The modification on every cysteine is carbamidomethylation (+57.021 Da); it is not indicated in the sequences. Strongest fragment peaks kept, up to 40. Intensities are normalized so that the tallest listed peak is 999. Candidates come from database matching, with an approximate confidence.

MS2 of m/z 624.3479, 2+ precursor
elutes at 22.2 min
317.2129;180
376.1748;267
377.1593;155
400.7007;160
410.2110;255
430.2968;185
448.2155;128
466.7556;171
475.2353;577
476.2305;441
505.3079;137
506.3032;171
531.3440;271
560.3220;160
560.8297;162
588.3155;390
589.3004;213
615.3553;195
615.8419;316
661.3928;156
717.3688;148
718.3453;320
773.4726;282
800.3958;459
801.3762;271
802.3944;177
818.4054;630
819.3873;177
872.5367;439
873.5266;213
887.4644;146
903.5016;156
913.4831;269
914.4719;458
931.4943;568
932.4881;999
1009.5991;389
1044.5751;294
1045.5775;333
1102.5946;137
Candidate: no reliable match
Observed mass: 1246.681 Da

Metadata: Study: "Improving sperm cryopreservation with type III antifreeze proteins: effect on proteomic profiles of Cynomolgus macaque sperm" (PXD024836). Sample conditions: organism: Macaca fascicularis; material: sperm. The proteins were cleaved with trypsin. Acquired on timsTOF Pro.